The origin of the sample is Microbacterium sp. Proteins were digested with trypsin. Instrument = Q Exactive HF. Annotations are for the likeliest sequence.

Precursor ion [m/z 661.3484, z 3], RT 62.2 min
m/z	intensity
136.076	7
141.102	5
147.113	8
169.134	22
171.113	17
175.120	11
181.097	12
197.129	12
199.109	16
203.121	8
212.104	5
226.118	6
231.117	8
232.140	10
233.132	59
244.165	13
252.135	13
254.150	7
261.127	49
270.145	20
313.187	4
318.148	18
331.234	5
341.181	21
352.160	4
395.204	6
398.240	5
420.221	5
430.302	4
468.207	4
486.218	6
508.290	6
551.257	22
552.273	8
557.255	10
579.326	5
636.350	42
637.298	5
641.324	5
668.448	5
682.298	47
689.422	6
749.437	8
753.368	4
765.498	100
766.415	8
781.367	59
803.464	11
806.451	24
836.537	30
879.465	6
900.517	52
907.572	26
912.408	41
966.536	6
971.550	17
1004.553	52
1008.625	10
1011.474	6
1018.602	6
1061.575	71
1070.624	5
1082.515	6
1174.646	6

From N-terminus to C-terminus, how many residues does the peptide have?
Its length is 20 residues.

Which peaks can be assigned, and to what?
147.113 is y1 | 331.234 is y3 | 430.302 is y4 | 551.257 is b6 | 682.298 is b7 | 689.422 is y7 | 753.368 is a8 | 781.367 is b8 | 803.464 is y8 | 900.517 is y9 | 912.408 is b9 | 971.550 is y10 | 1011.474 is b10 | 1070.624 is y11 | 1082.515 is b11

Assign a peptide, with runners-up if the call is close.
HGAEGVMVMVAPNGTTVALK, probability 99%

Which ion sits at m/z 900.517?
At m/z 900.517: y9, corresponding to the last 9 residues (PNGTTVALK), charge 1+.

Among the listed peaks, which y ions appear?
y1, y3, y4, y7, y8, y9, y10 and y11.